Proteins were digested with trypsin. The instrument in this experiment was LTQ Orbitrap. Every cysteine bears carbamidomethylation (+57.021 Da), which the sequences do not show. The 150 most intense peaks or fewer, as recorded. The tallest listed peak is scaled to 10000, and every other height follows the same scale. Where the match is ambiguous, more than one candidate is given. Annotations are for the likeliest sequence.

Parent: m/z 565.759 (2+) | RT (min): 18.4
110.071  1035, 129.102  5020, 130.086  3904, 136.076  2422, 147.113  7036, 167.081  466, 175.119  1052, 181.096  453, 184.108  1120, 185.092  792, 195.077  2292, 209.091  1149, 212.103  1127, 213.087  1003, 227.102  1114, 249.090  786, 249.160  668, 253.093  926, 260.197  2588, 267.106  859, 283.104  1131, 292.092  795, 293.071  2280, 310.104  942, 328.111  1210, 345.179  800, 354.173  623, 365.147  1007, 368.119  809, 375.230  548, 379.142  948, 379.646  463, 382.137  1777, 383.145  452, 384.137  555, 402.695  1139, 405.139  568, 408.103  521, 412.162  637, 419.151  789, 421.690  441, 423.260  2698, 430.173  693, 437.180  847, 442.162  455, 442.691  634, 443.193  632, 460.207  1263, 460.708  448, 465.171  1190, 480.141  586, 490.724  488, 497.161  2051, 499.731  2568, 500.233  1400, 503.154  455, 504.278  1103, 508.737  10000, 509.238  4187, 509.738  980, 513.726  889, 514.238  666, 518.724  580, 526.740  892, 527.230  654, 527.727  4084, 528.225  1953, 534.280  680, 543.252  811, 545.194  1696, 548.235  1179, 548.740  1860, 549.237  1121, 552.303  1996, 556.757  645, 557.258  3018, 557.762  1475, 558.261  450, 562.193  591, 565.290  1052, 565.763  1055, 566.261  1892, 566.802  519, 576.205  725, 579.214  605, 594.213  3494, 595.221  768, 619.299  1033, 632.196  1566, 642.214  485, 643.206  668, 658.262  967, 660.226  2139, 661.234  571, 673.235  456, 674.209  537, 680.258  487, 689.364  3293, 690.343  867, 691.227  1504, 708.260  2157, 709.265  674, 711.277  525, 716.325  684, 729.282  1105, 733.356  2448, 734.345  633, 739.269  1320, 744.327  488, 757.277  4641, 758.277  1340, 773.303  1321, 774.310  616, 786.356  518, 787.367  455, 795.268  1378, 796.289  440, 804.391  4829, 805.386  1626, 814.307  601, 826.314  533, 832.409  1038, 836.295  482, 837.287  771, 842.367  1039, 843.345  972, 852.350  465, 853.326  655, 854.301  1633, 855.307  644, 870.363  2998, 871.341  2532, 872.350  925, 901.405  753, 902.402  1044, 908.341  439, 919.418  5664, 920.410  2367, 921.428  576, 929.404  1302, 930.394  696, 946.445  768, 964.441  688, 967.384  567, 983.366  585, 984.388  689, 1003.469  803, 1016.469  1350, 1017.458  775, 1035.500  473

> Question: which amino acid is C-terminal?
Lysine (K).

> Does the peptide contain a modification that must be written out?
The answer is no.

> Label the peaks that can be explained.
- immonium H, 110.07
- y_1-H2O, 129.10
- y_1-NH3, 130.09
- immonium Y, 136.08
- y_1, 147.11
- a_2, 184.11
- PD-CO internal, 185.09
- b_2-NH3, 195.08
- b_2, 212.10
- PD internal, 213.09
- DH internal, 253.09
- y_2, 260.20
- HE internal, 267.11
- b_3-NH3, 310.10
- PDD internal, 328.11
- y_5++, 345.18
- DDH internal, 368.12
- DHE internal, 382.14
- y_6++, 402.70
- HEY-H2O internal, 412.16
- y_3, 423.26
- HEY internal, 430.17
- b_4, 442.16
- y_7++, 460.21
- y_7++ isotope, 460.71
- PDDH internal, 465.17
- DDHE internal, 497.16
- y_8-H2O++, 499.73
- y_8-H2O++ isotope, 500.23
- y_8++, 508.74
- y_8++ isotope, 509.24
- y_8++ 2nd isotope, 509.74
- y_4, 552.30
- parent-H2O++, 556.76
- b_5-NH3, 562.19
- parent++, 565.76
- b_5, 579.21
- PDDHE internal, 594.21
- PDDHE internal isotope, 595.22
- a_6, 680.26
- y_5, 689.36
- b_6-NH3, 691.23
- b_6, 708.26
- b_6 isotope, 709.27
- PDDHEY internal, 757.28
- PDDHEY internal isotope, 758.28
- y_6, 804.39
- b_7-H2O, 853.33
- b_7-NH3, 854.30
- b_7-NH3 isotope, 855.31
- y_7-H2O, 901.41
- y_7-NH3, 902.40
- y_7, 919.42
- b_8-NH3, 967.38
- b_8, 984.39
- y_8, 1016.47

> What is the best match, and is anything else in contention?
NPDDHEYLK
How sure: 99%

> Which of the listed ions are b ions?
b2, b4, b5, b6 and b8.

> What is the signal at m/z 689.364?
Ion y_5 is the peak at m/z 689.364: the last 5 residues (HEYLK), charge 1+.